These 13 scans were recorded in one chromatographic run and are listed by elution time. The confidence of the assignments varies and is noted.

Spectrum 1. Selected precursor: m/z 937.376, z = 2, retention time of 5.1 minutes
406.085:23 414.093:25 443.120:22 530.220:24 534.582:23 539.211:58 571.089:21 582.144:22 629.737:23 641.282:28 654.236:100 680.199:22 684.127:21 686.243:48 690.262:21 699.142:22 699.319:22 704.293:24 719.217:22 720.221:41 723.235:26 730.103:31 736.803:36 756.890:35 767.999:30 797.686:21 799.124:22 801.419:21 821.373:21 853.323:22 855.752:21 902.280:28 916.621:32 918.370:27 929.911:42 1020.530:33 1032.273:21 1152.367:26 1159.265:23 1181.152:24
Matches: none found
Precursor neutral mass: 1872.737 Da

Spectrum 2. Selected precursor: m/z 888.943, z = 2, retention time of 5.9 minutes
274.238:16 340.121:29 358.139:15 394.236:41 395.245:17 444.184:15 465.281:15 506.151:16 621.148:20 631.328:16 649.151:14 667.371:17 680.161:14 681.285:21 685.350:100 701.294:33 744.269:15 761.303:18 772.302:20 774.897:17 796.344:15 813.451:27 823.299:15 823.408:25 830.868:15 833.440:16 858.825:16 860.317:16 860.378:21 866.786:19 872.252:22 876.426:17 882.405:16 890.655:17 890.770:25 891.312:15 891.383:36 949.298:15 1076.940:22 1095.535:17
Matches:
- NNQSPSAPPAKPPSTQR, low
Precursor neutral mass: 1775.871 Da
Interpreted peaks:
ion	m/z
b3-NH3	340.121
b4	444.184
y13^2	667.371
b7-H2O	681.285
y6	685.350
y15^2	774.897
b8	796.344
y7	813.451
y16-NH3^2	823.408

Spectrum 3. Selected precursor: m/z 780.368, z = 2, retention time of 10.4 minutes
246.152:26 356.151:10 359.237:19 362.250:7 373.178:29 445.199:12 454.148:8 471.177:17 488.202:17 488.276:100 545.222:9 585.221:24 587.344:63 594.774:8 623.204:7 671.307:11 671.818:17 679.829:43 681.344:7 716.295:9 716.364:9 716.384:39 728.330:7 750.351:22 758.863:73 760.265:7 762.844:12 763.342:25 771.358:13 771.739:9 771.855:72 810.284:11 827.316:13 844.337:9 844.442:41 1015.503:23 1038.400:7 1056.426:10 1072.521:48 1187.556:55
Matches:
- SNK[+43.0058]DGGNQEVEIAR, high
PTMs: carbamylation on K3
Precursor neutral mass: 1558.721 Da
Interpreted peaks:
ion	m/z
y2	246.152
b3-NH3	356.151
y3	359.237
b3	373.178
b4-NH3	471.177
b4	488.202
y4	488.276
b5	545.222
b6-NH3	585.221
y5	587.344
y12-NH3^2	671.307
y12^2	679.829
b7	716.295
y6	716.384
y13-NH3^2	728.330
precursor-H2O^2	771.358
precursor-NH3^2	771.855
b8-NH3	827.316
b8	844.337
y7	844.442
y9	1015.503
y10	1072.521
y11	1187.556

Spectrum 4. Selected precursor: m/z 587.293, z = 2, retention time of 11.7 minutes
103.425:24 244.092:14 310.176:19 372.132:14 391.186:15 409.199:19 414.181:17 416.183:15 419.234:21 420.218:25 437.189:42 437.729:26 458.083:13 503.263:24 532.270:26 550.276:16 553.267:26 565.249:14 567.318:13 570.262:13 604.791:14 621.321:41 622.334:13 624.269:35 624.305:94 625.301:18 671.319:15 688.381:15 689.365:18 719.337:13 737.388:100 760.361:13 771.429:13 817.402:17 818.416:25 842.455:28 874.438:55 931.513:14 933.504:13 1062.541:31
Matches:
- PAMHIAYQSR, low
Precursor neutral mass: 1172.571 Da
Interpreted peaks:
ion	m/z
a4	409.199
b4	437.189
y7^2	437.729
b5-H2O	532.270
b5	550.276
y4	553.267
b6	621.321
y5	624.305
y6	737.388
y7	874.438

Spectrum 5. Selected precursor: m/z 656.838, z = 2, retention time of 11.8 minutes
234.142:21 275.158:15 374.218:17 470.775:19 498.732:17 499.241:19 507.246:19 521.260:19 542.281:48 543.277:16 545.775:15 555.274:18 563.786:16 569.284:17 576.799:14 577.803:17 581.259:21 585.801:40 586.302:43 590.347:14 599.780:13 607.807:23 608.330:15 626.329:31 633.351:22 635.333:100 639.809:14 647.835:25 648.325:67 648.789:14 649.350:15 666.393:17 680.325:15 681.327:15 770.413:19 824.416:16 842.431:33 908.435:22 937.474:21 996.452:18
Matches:
- VSLQDHLDK[+43.0058]SK, moderate
- VSLQDHLDKSK[+43.0058], very low
Precursor neutral mass: 1311.661 Da
Interpreted peaks (best match):
ion	m/z
y2	234.142
y8-NH3^2	498.732
y8^2	507.246
b5	543.277
y9-NH3^2	555.274
y9^2	563.786
y5	633.351
precursor-H2O^2	647.835
precursor-NH3^2	648.325
b6	680.325
y6	770.413
b8	908.435
y8-NH3	996.452

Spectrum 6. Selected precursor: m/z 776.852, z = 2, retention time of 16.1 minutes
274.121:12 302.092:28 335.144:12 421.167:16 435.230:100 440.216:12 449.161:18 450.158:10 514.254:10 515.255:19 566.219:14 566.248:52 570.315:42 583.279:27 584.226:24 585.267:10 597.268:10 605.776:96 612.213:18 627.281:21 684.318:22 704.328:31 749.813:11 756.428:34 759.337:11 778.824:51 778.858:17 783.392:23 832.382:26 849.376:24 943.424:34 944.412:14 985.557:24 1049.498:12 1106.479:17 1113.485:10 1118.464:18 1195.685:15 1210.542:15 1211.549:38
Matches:
- GGEVPGSHQGPDPYR, moderate
Precursor neutral mass: 1551.689 Da
Interpreted peaks:
ion	m/z
y3	435.230
b5	440.216
b7-H2O	566.248
y11-NH3^2	597.268
y11^2	605.776
y6	704.328
y7	832.382
b9	849.376
y10	1113.485
b12	1118.464
y11	1210.542

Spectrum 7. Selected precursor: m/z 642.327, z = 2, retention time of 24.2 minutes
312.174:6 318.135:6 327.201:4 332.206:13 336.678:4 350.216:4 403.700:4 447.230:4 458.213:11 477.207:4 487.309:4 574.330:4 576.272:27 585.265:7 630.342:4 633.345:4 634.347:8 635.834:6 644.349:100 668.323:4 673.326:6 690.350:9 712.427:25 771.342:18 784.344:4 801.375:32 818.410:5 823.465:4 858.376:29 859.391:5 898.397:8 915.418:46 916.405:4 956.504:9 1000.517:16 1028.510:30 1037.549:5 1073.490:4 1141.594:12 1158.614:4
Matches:
- IVNVSWSADHR, moderate
Precursor neutral mass: 1282.639 Da
Interpreted peaks:
ion	m/z
y2	312.174
b3	327.201
y5	585.265
y6	771.342
y7	858.376

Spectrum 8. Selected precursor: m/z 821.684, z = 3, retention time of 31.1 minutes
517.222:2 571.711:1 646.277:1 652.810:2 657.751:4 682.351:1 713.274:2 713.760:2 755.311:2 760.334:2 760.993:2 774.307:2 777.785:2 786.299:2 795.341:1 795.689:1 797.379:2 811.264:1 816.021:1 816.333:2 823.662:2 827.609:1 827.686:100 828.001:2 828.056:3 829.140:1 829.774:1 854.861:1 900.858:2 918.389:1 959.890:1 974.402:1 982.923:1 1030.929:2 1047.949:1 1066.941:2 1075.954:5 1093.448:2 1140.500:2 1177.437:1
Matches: unidentified
Precursor neutral mass: 2462.030 Da

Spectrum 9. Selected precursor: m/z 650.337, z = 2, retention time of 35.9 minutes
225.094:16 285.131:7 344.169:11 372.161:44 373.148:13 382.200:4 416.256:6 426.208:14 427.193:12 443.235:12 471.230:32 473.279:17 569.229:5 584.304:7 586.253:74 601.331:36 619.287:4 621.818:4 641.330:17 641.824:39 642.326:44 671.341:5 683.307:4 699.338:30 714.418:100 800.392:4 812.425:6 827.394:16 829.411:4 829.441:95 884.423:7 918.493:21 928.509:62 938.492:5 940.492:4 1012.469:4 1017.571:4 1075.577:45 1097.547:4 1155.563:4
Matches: unassigned
Precursor neutral mass: 1298.659 Da

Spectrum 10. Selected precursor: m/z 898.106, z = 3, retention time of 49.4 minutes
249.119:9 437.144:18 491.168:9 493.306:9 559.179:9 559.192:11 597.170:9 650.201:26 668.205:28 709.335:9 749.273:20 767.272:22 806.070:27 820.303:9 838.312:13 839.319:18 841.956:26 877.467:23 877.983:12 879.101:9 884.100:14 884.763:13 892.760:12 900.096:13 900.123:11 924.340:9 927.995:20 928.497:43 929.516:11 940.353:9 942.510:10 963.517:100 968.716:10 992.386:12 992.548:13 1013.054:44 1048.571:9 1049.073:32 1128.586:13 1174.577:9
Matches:
- EFC[+57.0215]C[+57.0215]AVATAPK[+43.0058]LKPVNSEEMVLR, very low
- EFC[+57.0215]C[+57.0215]AVATAPKLK[+43.0058]PVNSEEMVLR, very low
Precursor neutral mass: 2691.296 Da
Interpreted peaks (best match):
ion	m/z
a2	249.119
b3	437.144
internal-C[+57.0215]C[+57.0215]AV	491.168
b4	597.170
b5-H2O	650.201
b5	668.205
b6-H2O	749.273
b6	767.272
y21^3	806.070
b7-H2O	820.303
b7	838.312
y14^2	841.956
y15^2	877.467
y16^2	927.995
y16^2 iso1	928.497
y17^2	963.517
b9-H2O	992.386
y18^2	1013.054
y19^2	1048.571
y20^2	1128.586

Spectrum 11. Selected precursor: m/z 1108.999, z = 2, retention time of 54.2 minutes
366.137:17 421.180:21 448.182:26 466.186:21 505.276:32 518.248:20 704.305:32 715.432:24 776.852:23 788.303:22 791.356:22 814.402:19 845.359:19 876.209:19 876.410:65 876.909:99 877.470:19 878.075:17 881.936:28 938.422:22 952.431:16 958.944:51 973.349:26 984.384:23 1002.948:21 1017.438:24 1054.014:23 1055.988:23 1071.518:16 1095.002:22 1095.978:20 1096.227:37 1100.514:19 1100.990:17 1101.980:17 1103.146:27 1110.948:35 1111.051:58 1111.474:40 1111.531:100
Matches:
- SNTYPGPASLQYFSGEDLDR, low
Precursor neutral mass: 2215.983 Da
Interpreted peaks:
ion	m/z
b4-H2O	448.182
b4	466.186
y4	518.248
y6	704.305
y7	791.356
y16^2	876.410
y16^2 iso1	876.909
y8	938.422
precursor-NH3^2	1100.514

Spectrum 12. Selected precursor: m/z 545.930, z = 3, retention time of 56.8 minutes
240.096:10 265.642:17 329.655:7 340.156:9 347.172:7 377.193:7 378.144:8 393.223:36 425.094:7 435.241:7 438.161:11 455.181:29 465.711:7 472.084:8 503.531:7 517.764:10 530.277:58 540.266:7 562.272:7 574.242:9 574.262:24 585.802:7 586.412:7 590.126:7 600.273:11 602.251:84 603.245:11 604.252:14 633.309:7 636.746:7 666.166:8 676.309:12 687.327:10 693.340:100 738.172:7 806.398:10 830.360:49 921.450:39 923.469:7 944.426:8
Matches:
- QQT[-18.0106]DFLDIYHAFR, low
- QQTD[-18.0106]FLDIYHAFR, very low
Precursor neutral mass: 1634.768 Da
Interpreted peaks (best match):
ion	m/z
b2-NH3	240.096
y4^2	265.642
b3	340.156
y5^2	347.172
y3	393.223
b4-NH3	438.161
b4	455.181
y8^2	517.764
y4	530.277
b5	602.251
y5-NH3	676.309
y5	693.340
b7	830.360
y7	921.450

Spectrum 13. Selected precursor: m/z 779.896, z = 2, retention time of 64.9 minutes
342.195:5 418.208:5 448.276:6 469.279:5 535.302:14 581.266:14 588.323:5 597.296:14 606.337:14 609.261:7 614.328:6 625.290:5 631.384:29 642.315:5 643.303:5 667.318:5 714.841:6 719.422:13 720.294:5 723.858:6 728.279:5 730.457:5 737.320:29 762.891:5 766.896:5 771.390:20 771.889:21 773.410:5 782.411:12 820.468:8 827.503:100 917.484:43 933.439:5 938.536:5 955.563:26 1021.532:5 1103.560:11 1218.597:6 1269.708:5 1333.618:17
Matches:
- LLDNWD[-18.0106]TLASTLSK, high
PTMs: dehydration on D6
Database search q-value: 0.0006
Precursor neutral mass: 1557.777 Da
Interpreted peaks:
ion	m/z
b3	342.195
y4	448.276
y5	535.302
y6-H2O	588.323
y6	606.337
b5-NH3	625.290
b5	642.315
y13-NH3^2	714.841
y7	719.422
precursor-NH3^2	771.390
precursor-NH3^2 iso1	771.889
y8	820.468
y9	917.484
y10	1103.560

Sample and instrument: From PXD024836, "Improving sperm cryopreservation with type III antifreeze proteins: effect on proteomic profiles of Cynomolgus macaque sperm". Digest: trypsin. Tandem mass spectra were obtained on timsTOF Pro.